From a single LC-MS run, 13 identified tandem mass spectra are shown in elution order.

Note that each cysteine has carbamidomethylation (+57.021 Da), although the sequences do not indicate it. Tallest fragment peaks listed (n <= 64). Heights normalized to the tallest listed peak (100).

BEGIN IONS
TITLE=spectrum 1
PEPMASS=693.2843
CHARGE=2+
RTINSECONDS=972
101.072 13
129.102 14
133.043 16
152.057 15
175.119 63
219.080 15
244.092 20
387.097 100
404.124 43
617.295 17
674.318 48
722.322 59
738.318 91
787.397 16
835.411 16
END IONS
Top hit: QDCM[Oxidation]IGSSGQMR
Confidence: fairly high, 85%
Molecular formula: C51H88N18O21S3
Intensity explained: 60%
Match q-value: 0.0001
Annotation: 387.10 (b3-NH3) | 175.12 (y1) | 722.32 (y7) | 404.12 (b3) | 244.09 (b2) | 133.04 (immonium C(cam)) | 835.41 (y8) | 101.07 (a1)

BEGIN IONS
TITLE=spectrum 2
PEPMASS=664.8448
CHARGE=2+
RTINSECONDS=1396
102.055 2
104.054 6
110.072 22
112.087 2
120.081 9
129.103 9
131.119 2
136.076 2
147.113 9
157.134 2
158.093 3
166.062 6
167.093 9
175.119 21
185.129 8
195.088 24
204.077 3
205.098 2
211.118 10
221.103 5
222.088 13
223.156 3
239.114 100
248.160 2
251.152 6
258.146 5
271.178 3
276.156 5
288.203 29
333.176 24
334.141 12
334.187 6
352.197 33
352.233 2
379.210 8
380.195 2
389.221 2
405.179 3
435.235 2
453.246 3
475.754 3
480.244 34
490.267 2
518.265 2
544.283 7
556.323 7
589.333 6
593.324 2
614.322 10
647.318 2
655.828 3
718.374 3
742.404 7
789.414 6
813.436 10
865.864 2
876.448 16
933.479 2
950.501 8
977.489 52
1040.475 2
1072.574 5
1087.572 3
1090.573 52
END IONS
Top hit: THLTSAEATELR
Confidence: high, 99%
Molecular formula: C55H93N17O21
Intensity explained: 65%
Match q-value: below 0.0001
Annotation: 239.11 (b2) | 1090.57 (y10) | 977.49 (y9) | 480.24 (y9-H2O++) | 352.20 (b3) | 288.20 (y2) | 110.07 (immonium H) | 175.12 (y1) | 876.45 (y8) | 211.12 (a2) | 614.32 (y11++) | 251.15 (int. HL) | 334.19 (b3-H2O) | 589.33 (y5) | 789.41 (y7) | 1072.57 (y10-H2O) | 221.10 (b2-H2O) | 453.25 (b4) | 718.37 (y6) | 271.18 (y2-NH3) | 158.09 (y1-NH3) | 223.16 (int. HL-CO) | 435.24 (b4-H2O) | 102.06 (immonium E) | 112.09 (immonium R-NH3)

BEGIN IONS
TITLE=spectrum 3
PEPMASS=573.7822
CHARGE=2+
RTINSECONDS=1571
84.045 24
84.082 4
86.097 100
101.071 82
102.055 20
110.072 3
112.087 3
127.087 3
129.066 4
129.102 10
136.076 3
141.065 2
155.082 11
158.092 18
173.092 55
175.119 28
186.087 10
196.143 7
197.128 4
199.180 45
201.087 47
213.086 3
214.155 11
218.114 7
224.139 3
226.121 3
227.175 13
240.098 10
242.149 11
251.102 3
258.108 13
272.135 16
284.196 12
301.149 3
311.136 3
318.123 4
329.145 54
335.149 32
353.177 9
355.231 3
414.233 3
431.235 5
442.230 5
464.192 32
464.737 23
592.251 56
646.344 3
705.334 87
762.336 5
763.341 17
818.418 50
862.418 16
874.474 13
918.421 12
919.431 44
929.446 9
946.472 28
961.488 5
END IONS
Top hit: AEQLLQECR
Confidence: high, 99%
Molecular formula: C46H79N15O17S
Intensity explained: 79%
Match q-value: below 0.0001
Annotation: 86.10 (immonium L/I) | 705.33 (y5) | 101.07 (immonium Q) | 592.25 (y4) | 173.09 (a2) | 329.15 (b3) | 818.42 (y6) | 201.09 (b2) | 199.18 (int. LL-CO) | 335.15 (y2) | 464.19 (y3) | 946.47 (y7) | 175.12 (y1) | 84.05 (immonium E-H2O) | 464.74 (y7-H2O++) | 102.06 (immonium E) | 158.09 (y1-NH3) | 258.11 (int. EQ) | 227.18 (int. LL) | 214.16 (int. QL-CO) | 242.15 (int. QL) | 240.10 (int. EQ-H2O) | 929.45 (y7-NH3) | 442.23 (b4) | 318.12 (y2-NH3) | 355.23 (int. QLL) | 301.15 (a3) | 112.09 (immonium R-NH3) | 311.14 (b3-H2O) | 414.23 (a4)

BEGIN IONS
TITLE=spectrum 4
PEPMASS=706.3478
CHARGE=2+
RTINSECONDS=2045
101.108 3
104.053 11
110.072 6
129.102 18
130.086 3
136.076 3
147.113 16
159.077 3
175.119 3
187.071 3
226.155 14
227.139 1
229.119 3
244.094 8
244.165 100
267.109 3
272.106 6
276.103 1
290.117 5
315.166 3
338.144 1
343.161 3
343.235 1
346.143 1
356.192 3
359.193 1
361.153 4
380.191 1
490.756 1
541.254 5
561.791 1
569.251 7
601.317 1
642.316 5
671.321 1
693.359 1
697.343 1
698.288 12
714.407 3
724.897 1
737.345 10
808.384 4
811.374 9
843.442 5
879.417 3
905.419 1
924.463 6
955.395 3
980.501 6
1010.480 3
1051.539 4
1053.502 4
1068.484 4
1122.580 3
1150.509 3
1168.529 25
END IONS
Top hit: ASMAAHELLEDPK
Confidence: high, 99%
Molecular formula: C60H98N16O21S
Intensity explained: 81%
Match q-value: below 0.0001
Annotation: 244.17 (y2) | 1168.53 (b11) | 129.10 (y1-H2O) | 147.11 (y1) | 226.16 (y2-H2O) | 698.29 (b7) | 104.05 (immonium M) | 811.37 (b8) | 569.25 (b6) | 110.07 (immonium H) | 980.50 (y8) | 924.46 (b9) | 272.11 (b3-H2O) | 843.44 (y7) | 541.25 (a6) | 290.12 (b3) | 361.15 (b4) | 1051.54 (y9) | 1053.50 (b10) | 1122.58 (y10) | 130.09 (y1-NH3) | 101.11 (immonium K) | 159.08 (b2) | 267.11 (int. HE) | 714.41 (y6) | 1150.51 (b11-H2O) | 227.14 (y2-NH3) | 359.19 (y3) | 561.79 (y10++) | 490.76 (y8++) | 601.32 (y5) | 338.14 (int. AHE) | 697.34 (precursor-H2O++) | 380.19 (int. HEL)

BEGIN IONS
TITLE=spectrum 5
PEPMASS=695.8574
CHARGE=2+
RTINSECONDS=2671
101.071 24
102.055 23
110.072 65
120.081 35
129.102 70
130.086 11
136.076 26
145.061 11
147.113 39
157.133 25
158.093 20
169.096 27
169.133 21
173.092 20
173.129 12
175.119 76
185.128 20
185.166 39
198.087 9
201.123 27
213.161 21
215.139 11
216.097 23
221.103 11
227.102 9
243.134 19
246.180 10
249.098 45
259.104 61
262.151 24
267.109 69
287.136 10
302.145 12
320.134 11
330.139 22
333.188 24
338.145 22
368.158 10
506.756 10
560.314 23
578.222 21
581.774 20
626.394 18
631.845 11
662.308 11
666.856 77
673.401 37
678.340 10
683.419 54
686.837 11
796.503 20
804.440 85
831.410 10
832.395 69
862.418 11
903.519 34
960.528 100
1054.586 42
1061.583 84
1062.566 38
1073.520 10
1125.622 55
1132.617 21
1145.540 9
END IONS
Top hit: SGNATGVMLQVGTR
Confidence: high, 99%
Molecular formula: C56H99N19O20S
Intensity explained: 34%
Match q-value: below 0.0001
Annotation: 960.53 (y9) | 804.44 (y7) | 1061.58 (y10) | 175.12 (y1) | 259.10 (b3) | 673.40 (y6) | 903.52 (y8) | 101.07 (immonium Q) | 333.19 (y3) | 560.31 (y5) | 330.14 (b4) | 1132.62 (y11) | 158.09 (y1-NH3) | 302.15 (a4) | 145.06 (b2) | 831.41 (b9) | 287.14 (int. NAT)

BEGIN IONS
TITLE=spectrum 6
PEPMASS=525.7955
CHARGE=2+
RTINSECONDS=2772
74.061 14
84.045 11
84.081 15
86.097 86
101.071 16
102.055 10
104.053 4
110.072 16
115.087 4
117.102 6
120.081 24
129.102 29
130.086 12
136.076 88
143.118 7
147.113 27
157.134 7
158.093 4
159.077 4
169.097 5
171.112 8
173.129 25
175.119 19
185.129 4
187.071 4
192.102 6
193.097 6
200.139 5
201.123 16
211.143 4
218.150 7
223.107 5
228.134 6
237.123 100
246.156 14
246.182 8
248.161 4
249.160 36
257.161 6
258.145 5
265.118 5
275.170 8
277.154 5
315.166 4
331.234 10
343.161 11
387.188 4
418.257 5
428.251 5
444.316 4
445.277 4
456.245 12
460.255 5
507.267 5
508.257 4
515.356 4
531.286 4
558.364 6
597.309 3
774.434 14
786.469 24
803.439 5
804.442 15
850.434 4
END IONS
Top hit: YLTDLGIQK
Confidence: high, 99%
Molecular formula: C48H79N11O15
Intensity explained: 46%
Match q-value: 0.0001
Annotation: 136.08 (immonium Y) | 86.10 (immonium L/I) | 249.16 (a2) | 129.10 (y1-H2O) | 147.11 (y1) | 101.07 (immonium Q) | 84.08 (immonium K-NH3) | 774.43 (y7) | 74.06 (immonium T) | 130.09 (y1-NH3) | 84.05 (immonium Q-NH3) | 275.17 (y2) | 257.16 (y2-H2O) | 558.36 (y5) | 258.15 (y2-NH3) | 277.15 (b2) | 428.25 (y4-NH3) | 445.28 (y4) | 387.19 (int. TDLG)

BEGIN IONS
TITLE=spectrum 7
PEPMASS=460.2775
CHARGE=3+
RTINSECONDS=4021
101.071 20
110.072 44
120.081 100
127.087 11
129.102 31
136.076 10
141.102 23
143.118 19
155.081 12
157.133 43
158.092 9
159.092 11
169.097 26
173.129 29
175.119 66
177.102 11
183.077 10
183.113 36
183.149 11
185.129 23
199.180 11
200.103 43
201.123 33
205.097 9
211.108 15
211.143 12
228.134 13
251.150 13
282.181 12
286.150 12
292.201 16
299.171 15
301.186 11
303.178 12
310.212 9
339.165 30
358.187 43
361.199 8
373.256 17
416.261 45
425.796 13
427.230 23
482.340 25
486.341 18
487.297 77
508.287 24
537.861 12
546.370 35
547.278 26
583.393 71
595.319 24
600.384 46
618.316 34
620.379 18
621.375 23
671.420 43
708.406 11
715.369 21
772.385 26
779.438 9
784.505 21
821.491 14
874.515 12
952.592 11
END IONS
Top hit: AQVQPALALALQR
Confidence: high, 99%
Molecular formula: C61H107N19O17
Intensity explained: 33%
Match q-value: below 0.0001
Annotation: 487.30 (y4) | 175.12 (y1) | 600.38 (y5) | 416.26 (y3) | 671.42 (y6) | 200.10 (b2) | 595.32 (b6) | 427.23 (b4) | 784.51 (y7) | 101.07 (immonium Q) | 299.17 (b3) | 282.18 (int. PAL) | 286.15 (y2-NH3) | 303.18 (y2) | 874.52 (b9-H2O) | 952.59 (y9) | 708.41 (b7) | 183.08 (b2-NH3) | 158.09 (y1-NH3) | 779.44 (b8)

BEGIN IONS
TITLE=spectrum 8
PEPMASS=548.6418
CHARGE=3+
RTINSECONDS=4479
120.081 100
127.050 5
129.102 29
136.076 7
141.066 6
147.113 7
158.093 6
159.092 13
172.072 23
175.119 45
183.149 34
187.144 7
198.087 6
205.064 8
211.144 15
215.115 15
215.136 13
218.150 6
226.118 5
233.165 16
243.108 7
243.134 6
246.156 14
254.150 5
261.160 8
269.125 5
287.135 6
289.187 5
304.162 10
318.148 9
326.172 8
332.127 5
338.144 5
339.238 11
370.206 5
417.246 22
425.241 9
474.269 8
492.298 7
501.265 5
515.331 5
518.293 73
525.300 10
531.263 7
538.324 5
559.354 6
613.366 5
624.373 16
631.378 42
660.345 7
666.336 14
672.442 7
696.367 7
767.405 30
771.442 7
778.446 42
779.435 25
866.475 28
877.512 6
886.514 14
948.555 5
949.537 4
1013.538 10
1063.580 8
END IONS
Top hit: GGGAPLKDAVFLTLER
Confidence: high, 99%
Molecular formula: C74H122N20O22
Intensity explained: 68%
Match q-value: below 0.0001
Annotation: 120.08 (immonium F) | 518.29 (y4) | 175.12 (y1) | 778.45 (y6) | 631.38 (y5) | 183.15 (int. PL-CO) | 767.41 (b9) | 866.48 (b10) | 172.07 (b3) | 417.25 (y3) | 624.37 (int. PLKDAV) | 233.17 (int. FL-CO) | 211.14 (int. PL) | 215.12 (a4) | 339.24 (int. PLK) | 1013.54 (b11) | 525.30 (int. PLKDA) | 304.16 (y2) | 261.16 (int. FL) | 1063.58 (y9) | 243.11 (b4) | 696.37 (b8) | 243.13 (int. LE) | 158.09 (y1-NH3) | 287.14 (y2-NH3) | 877.51 (y7) | 226.12 (int. GAP) | 613.37 (y5-H2O) | 948.56 (y8) | 501.27 (y4-NH3)

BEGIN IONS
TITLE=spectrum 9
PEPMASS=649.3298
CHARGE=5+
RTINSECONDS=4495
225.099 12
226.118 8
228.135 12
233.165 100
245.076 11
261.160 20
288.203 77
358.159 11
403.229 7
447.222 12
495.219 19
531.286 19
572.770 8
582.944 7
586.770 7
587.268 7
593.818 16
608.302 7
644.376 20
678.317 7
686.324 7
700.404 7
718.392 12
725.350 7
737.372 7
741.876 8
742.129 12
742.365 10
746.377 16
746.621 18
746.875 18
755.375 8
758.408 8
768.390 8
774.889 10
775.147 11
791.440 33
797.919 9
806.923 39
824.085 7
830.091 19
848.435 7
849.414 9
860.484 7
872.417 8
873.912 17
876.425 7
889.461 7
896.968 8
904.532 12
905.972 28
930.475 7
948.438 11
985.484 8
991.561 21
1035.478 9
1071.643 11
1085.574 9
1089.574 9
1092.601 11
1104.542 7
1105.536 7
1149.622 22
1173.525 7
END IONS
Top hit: FLDEIHPQIDSHPTPATGHGTSLFLQDLR
Confidence: high, 99%
Molecular formula: C145H220N40O45
Intensity explained: 60%
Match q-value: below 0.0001
Annotation: 233.17 (a2) | 288.20 (y2) | 806.92 (y15++) | 791.44 (y6) | 905.97 (y17++) | 1149.62 (y10) | 991.56 (y8) | 644.38 (y5) | 261.16 (b2) | 531.29 (y4) | 495.22 (int. DEIH) | 830.09 (y23+++) | 904.53 (y7) | 225.10 (int. SH) | 358.16 (int. LDE) | 1092.60 (y9) | 245.08 (int. DE) | 797.92 (y15-H2O++) | 896.97 (y17-H2O++) | 755.38 (b6) | 758.41 (y14++) | 226.12 (int. PQ) | 848.44 (y16-H2O++) | 737.37 (b6-H2O) | 678.32 (int. PQIDSH) | 403.23 (y3)

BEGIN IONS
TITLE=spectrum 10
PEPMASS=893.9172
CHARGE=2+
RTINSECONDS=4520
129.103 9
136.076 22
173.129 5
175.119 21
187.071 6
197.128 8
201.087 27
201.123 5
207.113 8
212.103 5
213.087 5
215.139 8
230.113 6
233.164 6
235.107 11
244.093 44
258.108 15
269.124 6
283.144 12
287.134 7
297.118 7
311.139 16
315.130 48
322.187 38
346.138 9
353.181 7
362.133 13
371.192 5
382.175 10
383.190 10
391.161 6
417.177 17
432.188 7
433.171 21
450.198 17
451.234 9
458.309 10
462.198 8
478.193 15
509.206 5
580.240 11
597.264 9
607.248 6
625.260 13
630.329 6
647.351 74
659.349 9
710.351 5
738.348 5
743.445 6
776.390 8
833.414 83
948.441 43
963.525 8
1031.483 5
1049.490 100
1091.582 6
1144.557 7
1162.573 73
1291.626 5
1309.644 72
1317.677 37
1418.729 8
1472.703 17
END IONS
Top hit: GGEAYFLTDGEPVEFR
Confidence: high, 99%
Molecular formula: C81H115N19O27
Intensity explained: 79%
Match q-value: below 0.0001
Annotation: 1049.49 (y9) | 833.41 (y7) | 647.35 (y5) | 1162.57 (y10) | 1309.64 (y11) | 315.13 (b4) | 244.09 (b3) | 948.44 (y8) | 322.19 (y2) | 201.09 (int. EA) | 136.08 (immonium Y) | 175.12 (y1) | 450.20 (a5) | 1472.70 (y12) | 311.14 (int. YF) | 478.19 (b5) | 258.11 (int. GEA) | 625.26 (b6) | 283.14 (int. YF-CO) | 235.11 (int. AY) | 382.18 (int. AYF) | 383.19 (int. GEPV) | 597.26 (a6) | 451.23 (y3) | 215.14 (int. LT) | 197.13 (int. PV) | 207.11 (int. AY-CO) | 776.39 (y6) | 1144.56 (y10-H2O) | 287.13 (a4) | 297.12 (b4-H2O) | 630.33 (y5-NH3) | 187.07 (int. GE) | 607.25 (b6-H2O) | 738.35 (b7) | 1291.63 (y11-H2O) | 1031.48 (y9-H2O) | 710.35 (a7)

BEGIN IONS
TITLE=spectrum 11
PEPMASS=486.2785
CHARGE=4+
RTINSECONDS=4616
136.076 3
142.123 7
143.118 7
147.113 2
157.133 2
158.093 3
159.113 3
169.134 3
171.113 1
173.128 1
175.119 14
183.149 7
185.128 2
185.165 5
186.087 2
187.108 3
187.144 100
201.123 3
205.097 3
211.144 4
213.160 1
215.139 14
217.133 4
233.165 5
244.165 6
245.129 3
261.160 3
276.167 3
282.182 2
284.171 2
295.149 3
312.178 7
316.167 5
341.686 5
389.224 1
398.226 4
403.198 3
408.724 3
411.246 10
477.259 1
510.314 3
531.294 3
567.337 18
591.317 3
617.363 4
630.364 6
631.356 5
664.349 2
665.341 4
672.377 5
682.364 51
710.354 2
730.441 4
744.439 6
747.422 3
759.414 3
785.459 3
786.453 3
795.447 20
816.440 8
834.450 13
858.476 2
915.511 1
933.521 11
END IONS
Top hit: TIFGVKPFASVLDGVVHR
Confidence: fairly high, 90%
Molecular formula: C91H144N24O23
Intensity explained: 68%
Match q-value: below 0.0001
Annotation: 187.14 (a2) | 682.36 (y6) | 795.45 (y7) | 567.34 (y5) | 215.14 (b2) | 175.12 (y1) | 411.25 (y3) | 312.18 (y2) | 185.17 (int. VL-CO) | 341.69 (y6++) | 316.17 (int. PFA) | 233.17 (int. IF-CO) | 665.34 (y6-NH3) | 398.23 (y7++) | 217.13 (int. PF-CO) | 245.13 (int. PF) | 159.11 (int. SV-CO) | 261.16 (int. IF) | 510.31 (y4) | 187.11 (int. SV) | 205.10 (int. FG) | 158.09 (y1-NH3) | 295.15 (y2-NH3) | 403.20 (int. PFAS) | 284.17 (y5++) | 664.35 (y6-H2O) | 389.22 (y7-H2O++) | 213.16 (int. VL)

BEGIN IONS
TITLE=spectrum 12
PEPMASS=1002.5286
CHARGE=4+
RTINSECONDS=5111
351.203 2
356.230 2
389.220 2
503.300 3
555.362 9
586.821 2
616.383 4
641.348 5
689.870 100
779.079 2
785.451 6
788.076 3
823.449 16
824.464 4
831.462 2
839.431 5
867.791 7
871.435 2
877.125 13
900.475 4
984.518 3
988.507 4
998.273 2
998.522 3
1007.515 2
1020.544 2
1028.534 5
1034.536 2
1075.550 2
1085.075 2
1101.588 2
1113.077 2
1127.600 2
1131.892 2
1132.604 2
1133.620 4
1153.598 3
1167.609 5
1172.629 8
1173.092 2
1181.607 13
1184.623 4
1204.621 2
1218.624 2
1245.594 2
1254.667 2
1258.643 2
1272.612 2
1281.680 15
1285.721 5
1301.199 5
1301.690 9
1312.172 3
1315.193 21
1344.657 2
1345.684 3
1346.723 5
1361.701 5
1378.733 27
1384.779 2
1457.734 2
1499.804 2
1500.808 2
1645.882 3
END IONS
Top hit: KVQFIQEDLAIVDTTHEVTGHPGLPPGVQDTEPGLLR
Confidence: high, 99%
Molecular formula: C178H284N48O57
Intensity explained: 84%
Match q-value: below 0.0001
Annotation: 689.87 (y13++) | 1378.73 (y13) | 1315.19 (b24++) | 823.45 (y16++) | 1281.68 (y12) | 1181.61 (b21++) | 877.13 (b24+++) | 555.36 (y5) | 1172.63 (b10) | 785.45 (y7) | 1361.70 (y26++) | 1028.53 (y9) | 1285.72 (b11) | 839.43 (b23+++) | 641.35 (y12++) | 1167.61 (y11-NH3) | 616.38 (b5) | 988.51 (b8) | 1184.62 (y11) | 900.48 (y8) | 1312.17 (y25++) | 1645.88 (y16) | 998.52 (precursor-NH3++++ isotope) | 1153.60 (y22++) | 984.52 (b17++) | 503.30 (b4) | 788.08 (b21+++) | 1101.59 (b9) | 356.23 (b3) | 1085.08 (y21++) | 1258.64 (b23++) | 1020.54 (y20++) | 586.82 (b10++) | 1075.55 (b19-H2O++) | 1113.08 (b20++) | 1254.67 (y24++) | 389.22 (int. QFI) | 998.27 (precursor-NH3++++) | 1384.78 (b12) | 351.20 (int. PPGV) | 1127.60 (y10) | 1500.81 (b13 isotope) | 1499.80 (b13) | 1173.09 (b21-NH3++)

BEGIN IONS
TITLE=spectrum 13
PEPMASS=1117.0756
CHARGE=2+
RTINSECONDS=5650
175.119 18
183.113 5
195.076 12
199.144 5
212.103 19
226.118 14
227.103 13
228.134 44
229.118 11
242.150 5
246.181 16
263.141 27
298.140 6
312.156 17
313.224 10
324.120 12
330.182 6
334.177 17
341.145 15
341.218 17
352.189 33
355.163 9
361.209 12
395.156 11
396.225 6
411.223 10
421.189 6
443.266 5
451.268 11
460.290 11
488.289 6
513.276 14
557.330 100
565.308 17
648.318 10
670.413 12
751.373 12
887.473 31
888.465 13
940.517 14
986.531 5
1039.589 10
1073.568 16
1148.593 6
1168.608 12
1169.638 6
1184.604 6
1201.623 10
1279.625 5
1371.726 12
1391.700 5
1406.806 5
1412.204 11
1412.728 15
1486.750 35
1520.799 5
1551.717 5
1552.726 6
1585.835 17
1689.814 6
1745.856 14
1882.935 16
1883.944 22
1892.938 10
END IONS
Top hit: AGVLFCVDGIQSVGCIPVDVK
Confidence: high, 99%
Molecular formula: C98H161N25O30S2
Intensity explained: 48%
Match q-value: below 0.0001
Annotation: 557.33 (y5) | 228.13 (b3) | 1486.75 (y14) | 887.47 (y8) | 341.22 (b4) | 312.16 (int. PVD) | 1585.84 (y15) | 246.18 (y2) | 1073.57 (y10) | 1745.86 (y16) | 361.21 (y3) | 670.41 (y6) | 1371.73 (y13) | 460.29 (a5) | 1892.94 (y17) | 411.22 (int. PVDV) | 648.32 (b6) | 1201.62 (y11) | 313.22 (a4) | 1184.60 (y11-NH3) | 488.29 (b5) | 421.19 (int. LFC) | 242.15 (int. IQ) | 986.53 (y9)

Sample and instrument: Species sampled: Myxococcus xanthus DK 1622. Digestion enzyme: trypsin. Spectra were acquired on Q Exactive.